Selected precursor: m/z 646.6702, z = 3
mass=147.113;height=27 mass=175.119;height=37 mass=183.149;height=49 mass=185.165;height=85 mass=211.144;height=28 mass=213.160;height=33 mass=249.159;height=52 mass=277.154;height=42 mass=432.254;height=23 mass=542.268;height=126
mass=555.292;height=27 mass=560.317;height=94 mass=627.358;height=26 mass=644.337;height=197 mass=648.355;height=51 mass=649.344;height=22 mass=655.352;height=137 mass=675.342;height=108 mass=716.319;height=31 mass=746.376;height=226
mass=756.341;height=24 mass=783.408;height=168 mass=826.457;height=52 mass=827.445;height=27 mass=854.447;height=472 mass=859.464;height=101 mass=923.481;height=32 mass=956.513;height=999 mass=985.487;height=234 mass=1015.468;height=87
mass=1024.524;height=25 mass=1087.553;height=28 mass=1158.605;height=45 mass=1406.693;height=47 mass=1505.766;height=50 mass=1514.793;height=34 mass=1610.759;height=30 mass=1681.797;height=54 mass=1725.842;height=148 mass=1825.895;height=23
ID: IVGYVGTSHTGEASGIYVK (prob. 0.90)
PTMs: none | Chemical formula: C87H136N22O28 | Monoisotopic mass: 1936.9894 Da | Matched intensity: 14% | Bonds covered: 7 of 18 | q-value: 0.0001 | From protein: InaD-like protein (PATJ, Q8NI35) | Residues: 380-398 | Protein's organism: Homo sapiens | Measured neutral mass: 1936.989 Da | Residues whose order the peaks leave open: I1-V2, G3-Y4, T7-H9, G11-V18
Ions assigned:
y1 147.113
a2 185.165
b2 213.160
y13++ 675.342
y9 923.481
y10 1024.524
y14 1406.693
y15 1505.766
y17 1725.842

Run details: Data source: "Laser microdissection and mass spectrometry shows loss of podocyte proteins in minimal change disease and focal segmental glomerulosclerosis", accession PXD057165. The sample originates from Homo sapiens. Sample details: material: kidney glomeruli (laser-microdissected, FFPE biopsy); clinical group: membranous nephropathy. Proteins were cut into peptides with trypsin. The data come from Q Exactive.